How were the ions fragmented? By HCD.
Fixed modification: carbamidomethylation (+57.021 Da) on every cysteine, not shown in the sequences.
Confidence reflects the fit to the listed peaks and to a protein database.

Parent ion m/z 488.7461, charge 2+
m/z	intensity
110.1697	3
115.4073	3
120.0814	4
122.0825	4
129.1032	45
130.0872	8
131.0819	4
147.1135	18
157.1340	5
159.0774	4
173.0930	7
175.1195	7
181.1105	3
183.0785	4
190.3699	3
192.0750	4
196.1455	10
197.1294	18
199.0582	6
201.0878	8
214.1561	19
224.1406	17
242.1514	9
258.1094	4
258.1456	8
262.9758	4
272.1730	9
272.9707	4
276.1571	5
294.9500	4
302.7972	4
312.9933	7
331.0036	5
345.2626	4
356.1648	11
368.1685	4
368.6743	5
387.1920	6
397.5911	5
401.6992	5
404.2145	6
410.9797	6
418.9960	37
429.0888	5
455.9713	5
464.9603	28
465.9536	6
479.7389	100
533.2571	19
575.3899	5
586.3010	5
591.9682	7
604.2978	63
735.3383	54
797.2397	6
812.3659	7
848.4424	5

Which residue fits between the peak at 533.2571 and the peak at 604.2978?
A difference of 71.0407 is observed; it matches alanine (A), residue mass 71.0371.

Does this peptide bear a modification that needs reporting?
No.

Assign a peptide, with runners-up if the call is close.
QLMAEQEK, very high

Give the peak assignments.
y1-18 129.1032
y1-17 130.0872
y1 147.1135
internal AE-28 173.0930
internal AE-18 183.0785
internal AE 201.0878
a2 214.1561
b2-18 224.1406
b2 242.1514
internal EQ 258.1094
y2-18 258.1456
y2 276.1571
b3-17 356.1648
y6(2+) 368.1685
y3-17 387.1920
y3 404.2145
precursor-18(2+) 479.7389
y4 533.2571
y5 604.2978
y6 735.3383
b7-18 812.3659

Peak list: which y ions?
y1, y2, y3, y4, y5 and y6.

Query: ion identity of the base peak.
m/z: 479.7389 | Ion: precursor-18(2+) | Description: the whole peptide after loss of water

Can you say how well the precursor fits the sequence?
Expected m/z 488.7420; deviation +8.3 ppm.